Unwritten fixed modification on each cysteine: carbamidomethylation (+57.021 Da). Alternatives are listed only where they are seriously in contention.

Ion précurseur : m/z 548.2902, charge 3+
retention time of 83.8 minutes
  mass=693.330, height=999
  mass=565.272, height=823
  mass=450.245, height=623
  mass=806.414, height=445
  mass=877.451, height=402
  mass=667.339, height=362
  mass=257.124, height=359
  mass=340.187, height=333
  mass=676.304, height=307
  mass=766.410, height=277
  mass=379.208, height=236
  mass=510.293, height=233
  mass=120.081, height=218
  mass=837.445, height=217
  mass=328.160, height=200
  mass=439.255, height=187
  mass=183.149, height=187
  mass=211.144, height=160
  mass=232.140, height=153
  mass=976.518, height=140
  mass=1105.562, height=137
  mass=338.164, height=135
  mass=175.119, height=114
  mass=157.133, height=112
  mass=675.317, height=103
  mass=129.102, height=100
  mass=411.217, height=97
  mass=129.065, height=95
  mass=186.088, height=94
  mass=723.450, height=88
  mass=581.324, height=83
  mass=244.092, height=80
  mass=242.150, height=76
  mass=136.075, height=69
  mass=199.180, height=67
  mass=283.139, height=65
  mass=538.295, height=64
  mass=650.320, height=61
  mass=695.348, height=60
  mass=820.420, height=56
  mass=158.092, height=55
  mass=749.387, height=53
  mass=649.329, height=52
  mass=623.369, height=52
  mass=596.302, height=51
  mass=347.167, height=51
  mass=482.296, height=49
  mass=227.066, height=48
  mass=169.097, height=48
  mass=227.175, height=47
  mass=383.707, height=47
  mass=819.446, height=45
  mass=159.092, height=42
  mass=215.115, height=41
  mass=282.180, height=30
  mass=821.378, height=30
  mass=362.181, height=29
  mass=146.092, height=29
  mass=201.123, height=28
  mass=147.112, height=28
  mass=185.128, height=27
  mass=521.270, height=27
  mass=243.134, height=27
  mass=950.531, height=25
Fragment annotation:
175.119  y1
232.140  y2
379.208  y3
450.245  y4
565.272  y5
283.139  y5^2
693.330  y6
347.167  y6^2
806.414  y7
877.451  y8
976.518  y9
1105.562  y10
129.065  b2
257.124  b3
328.160  b4
538.295  b6
667.339  b7
766.410  b8
837.445  b9
950.531  b10
158.092  y1-NH3
215.115  y2-NH3
362.181  y3-NH3
675.317  y6-H2O
676.304  y6-NH3
338.164  y6-H2O^2
521.270  b6-NH3
649.329  b7-H2O
749.387  b8-NH3
820.420  b9-NH3
157.133  AI-CO internal
169.097  AP internal
183.149  PL-CO internal
185.128  AI internal
186.088  GQ internal
211.144  PL internal
242.150  IQ internal
243.134  LE internal
244.092  QD internal
282.180  APL internal
340.187  PLE internal
439.255  PLEV internal
510.293  PLEVA internal
120.081  Imm-F
Shortlist:
1. AGQAPLEVAIQDAFGR (99%)
Modified residues: none | Theoretical neutral mass: 1641.8475 Da | Explained intensity: 88% | Bonds covered: 13 of 15 | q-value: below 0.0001 | Neutral mass: 1641.849 Da | Order not fixed by the main ion series: A1-G2, P5-L6

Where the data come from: Sampled organism(s): Nasonia vitripennis. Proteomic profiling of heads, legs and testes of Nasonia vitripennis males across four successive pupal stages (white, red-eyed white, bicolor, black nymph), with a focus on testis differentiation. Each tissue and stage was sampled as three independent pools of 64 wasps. Proteins were cut into peptides with trypsin. The instrument was Q Exactive HF.